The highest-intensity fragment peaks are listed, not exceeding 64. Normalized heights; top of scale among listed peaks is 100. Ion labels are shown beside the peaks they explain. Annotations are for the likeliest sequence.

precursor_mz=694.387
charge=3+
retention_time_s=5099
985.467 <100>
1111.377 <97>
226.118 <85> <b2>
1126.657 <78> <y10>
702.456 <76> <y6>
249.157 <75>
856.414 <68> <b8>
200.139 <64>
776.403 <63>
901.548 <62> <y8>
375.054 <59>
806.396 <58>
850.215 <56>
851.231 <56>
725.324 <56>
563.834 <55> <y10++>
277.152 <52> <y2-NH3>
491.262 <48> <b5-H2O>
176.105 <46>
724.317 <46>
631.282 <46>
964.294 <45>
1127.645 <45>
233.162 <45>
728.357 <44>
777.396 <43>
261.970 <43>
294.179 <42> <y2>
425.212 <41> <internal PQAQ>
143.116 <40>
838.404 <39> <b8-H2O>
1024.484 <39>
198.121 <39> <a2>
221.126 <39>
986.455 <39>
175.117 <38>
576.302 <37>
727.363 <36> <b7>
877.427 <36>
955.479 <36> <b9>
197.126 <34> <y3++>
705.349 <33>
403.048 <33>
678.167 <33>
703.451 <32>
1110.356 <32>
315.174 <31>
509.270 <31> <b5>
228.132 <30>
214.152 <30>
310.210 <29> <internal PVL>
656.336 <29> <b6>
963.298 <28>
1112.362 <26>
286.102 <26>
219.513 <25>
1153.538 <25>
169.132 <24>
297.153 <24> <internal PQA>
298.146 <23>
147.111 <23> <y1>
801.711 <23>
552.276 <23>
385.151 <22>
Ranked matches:
1. [Carbamidomethyl]-APPSVFAEVPQAQPVLVFK (prob. 0.70)
Measured neutral mass: 2080.139 Da

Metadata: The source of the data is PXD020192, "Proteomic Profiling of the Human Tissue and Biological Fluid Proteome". Sample source (organism): Homo sapiens. Sample conditions: material: frontal cortex; clinical group: normal. The sample was digested using trypsin. Instrument used: Q Exactive HF. Fragmentation used: HCD.